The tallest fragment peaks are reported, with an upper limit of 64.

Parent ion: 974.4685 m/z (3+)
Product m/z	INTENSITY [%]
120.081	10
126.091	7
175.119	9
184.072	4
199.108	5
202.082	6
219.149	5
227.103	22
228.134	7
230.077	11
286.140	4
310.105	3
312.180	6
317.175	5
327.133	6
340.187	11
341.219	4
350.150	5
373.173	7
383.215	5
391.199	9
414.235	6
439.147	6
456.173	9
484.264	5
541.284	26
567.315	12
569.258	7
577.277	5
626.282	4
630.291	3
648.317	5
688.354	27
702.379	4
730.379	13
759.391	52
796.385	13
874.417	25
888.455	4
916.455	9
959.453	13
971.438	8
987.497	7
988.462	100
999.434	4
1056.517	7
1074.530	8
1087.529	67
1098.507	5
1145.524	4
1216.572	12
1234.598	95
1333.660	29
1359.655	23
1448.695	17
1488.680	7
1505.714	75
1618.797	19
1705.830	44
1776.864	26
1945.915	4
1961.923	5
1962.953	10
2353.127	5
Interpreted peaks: 175.119 y1, 312.180 y2, 383.215 y3, 484.264 y4, 541.284 y5, 688.354 y6, 759.391 y7, 874.417 y8, 988.462 y9, 1087.529 y10, 1234.598 y11, 1333.660 y12, 1448.695 y13, 1505.714 y14, 1618.797 y15, 1705.830 y16, 1776.864 y17, 1962.953 y18, 2353.127 y21, 230.077 b2, 327.133 b3, 456.173 b4, 569.258 b5, 626.282 b6, 796.385 b7, 959.453 b8, 1145.524 b9, 1216.572 b10, 971.438 y9-NH3, 1488.680 y14-NH3, 1945.915 y18-NH3, 310.105 b3-NH3, 439.147 b4-NH3, 202.082 a2, 199.108 int(PE-CO), 227.103 int(PE), 228.134 int(GK(+42.01)), 286.140 int(LGD), 340.187 int(PEL), 341.219 int(LGK(+42.01)), 350.150 int(YW), 373.173 int(SLGD), 391.199 int(GK(+42.01)Y), 567.315 int(PELGK(+42.01)), 577.277 int(GK(+42.01)YW), 730.379 int(PELGK(+42.01)Y), 120.081 immonium F, 126.091 immonium K(ac)-NH3
Assignment: NDPELGK(+42.01)YWASLGDVFVNDAFGTAHR (prob. 90%)
Modifications: acetylation on K7; Theoretical neutral mass: 2920.3780 Da; Precursor mass error: +1.9 ppm; Explained intensity: 89%; Bond coverage: 24 of 25; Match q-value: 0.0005; Measured neutral mass: 2920.384 Da

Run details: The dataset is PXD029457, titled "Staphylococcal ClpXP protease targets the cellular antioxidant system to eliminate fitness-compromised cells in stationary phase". Taxon: Staphylococcus aureus. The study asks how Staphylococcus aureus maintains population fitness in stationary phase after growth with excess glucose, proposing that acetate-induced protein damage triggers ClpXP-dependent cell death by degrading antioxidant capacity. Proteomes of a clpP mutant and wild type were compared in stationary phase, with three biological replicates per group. The proteins had been digested by trypsin. The mass spectrometer used for acquisition was Orbitrap Fusion Lumos.